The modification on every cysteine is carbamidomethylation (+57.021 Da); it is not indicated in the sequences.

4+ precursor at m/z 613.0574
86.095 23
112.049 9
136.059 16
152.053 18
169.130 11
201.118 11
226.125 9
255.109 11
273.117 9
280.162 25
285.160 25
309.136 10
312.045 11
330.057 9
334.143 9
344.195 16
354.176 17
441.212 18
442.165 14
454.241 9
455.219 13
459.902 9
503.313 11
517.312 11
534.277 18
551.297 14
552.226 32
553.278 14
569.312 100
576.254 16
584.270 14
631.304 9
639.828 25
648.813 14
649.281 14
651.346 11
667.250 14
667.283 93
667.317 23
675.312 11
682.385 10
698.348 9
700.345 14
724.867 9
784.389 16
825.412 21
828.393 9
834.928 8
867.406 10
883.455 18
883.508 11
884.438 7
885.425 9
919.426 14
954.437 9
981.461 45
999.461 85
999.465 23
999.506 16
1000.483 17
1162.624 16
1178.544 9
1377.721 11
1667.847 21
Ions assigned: L/I immonium 86.095, y6-H3PO4^2 285.160, y6^2 334.143, y4-H3PO4 344.195, int PQAG 354.176, y4 442.165, y5-H2O 552.226, b5 553.278, y6-H3PO4 569.312, b12^2 648.813, y6-H2O 649.281, y6 667.283, y13-H2O^2 667.317, y7-H3PO4 682.385, b13^2 698.348, b6 700.345, y14^2 724.867, b16-H2O^2 825.412, b7 828.393, y8 867.406, y9-H3PO4 883.455, b8 885.425, b9-H2O 981.461, b9 999.465, b11-NH3 1178.544
Candidates:
  SQTVHFQGNPVTVANSIPQAGS(+79.97)K picked at isotope +2 | 98%
Modifications: phosphorylation on S22
Chemical formula: C102H164N31O37P
Calculated monoisotopic mass: 2446.1642 Da
Protein match: Thiol peroxidase (tpx, P0A864)
Position in protein: 2-24
Protein's organism: Escherichia coli
Residues whose order the peaks leave open: S1-H5, P10-T12, A14-N15, S16-I17, P18-Q19, A20-K23

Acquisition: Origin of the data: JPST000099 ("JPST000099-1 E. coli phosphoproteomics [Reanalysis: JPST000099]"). Sample origin: Escherichia coli. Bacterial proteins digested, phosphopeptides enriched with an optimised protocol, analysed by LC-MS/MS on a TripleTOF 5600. Conditions of this sample: extract: phosphopeptide enrichment. Proteins were subjected to digestion with trypsin. Mass spectrometer used: TripleTOF 5600.